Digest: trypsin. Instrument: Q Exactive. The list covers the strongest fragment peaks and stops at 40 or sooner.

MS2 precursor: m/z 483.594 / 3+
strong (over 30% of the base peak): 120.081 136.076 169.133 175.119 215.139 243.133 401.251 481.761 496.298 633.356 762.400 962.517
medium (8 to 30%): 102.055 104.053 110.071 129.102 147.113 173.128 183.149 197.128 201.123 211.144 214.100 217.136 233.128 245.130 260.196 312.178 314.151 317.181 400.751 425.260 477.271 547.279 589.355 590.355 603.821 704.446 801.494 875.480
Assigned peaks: 175.119 y1, 312.178 y2, 425.260 y3, 496.298 y4, 633.356 y5, 317.181 y5++, 762.400 y6, 875.480 y7, 962.517 y8, 481.761 y8++, 547.279 y9++, 603.821 y10++, 243.133 b2, 215.139 a2, 173.128 int(SI-CO), 201.123 int(SI), 217.136 int(IM-CO), 245.130 int(IM), 102.055 imm E, 104.053 imm M, 110.071 imm H
Hits:
* LEIMSIEHALHR [near certain, 99%]
Mods: none
Chemical formula: C63H105N19O18S
Share of listed intensity explained: 61%
Backbone bonds with an ion: 10 of 11
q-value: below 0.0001
Observed mass: 1447.760 Da
Stretches of unproven order: L1-E2